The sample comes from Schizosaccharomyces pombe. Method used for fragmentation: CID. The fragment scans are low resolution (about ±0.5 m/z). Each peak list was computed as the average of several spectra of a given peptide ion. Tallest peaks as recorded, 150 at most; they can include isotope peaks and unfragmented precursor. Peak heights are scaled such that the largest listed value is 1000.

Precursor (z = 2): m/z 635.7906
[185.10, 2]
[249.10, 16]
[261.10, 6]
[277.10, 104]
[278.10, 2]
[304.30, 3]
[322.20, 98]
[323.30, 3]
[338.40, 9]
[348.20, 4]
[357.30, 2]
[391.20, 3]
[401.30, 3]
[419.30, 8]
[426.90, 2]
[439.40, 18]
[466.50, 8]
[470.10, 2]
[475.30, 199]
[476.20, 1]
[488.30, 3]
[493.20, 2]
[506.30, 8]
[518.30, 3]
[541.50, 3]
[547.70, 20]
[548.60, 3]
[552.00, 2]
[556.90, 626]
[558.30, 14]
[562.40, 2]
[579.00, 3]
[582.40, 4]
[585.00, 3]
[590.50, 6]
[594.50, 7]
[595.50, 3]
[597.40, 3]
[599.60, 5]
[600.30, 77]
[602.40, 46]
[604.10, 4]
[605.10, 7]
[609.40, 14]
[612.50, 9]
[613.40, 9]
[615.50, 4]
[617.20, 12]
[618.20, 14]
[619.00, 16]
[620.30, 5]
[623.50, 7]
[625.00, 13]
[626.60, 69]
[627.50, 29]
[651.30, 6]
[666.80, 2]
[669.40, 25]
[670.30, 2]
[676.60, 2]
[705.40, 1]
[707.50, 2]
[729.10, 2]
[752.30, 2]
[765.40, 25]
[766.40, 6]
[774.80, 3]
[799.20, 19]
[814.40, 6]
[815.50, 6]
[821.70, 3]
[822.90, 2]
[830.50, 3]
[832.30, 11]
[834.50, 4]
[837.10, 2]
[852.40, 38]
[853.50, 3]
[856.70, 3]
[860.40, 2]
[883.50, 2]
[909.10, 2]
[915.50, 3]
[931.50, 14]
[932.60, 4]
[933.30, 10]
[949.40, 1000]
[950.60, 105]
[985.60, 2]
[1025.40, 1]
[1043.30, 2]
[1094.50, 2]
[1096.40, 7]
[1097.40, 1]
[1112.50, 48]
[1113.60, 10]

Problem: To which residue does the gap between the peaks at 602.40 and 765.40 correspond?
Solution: The step is 163.00; tyrosine (Y) has residue mass 163.06 and matches it.

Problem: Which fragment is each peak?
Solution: y4 = 602.40 | y5 +Y = 765.40 | y6 +S = 852.40 | y7 +P = 949.40 | y7^2 = 475.30 | y8 +Y = 1112.50 | y8^2 = 556.90 | b3 +SAY = 322.20 | b6 +PSY = 669.40 | y8-H2O^2 = 547.70 | b6+i = 670.30 | y5+i = 766.40 | y6+i = 853.50 | y7+i = 950.60 | y8+i = 1113.60

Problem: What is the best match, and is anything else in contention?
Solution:
* SAYPSYYTYR: 99%

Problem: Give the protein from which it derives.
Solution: Acetyl-CoA carboxylase (cut6, P78820), residues 1299 to 1308.

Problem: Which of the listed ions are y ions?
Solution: y4, y5, y6, y7 and y8.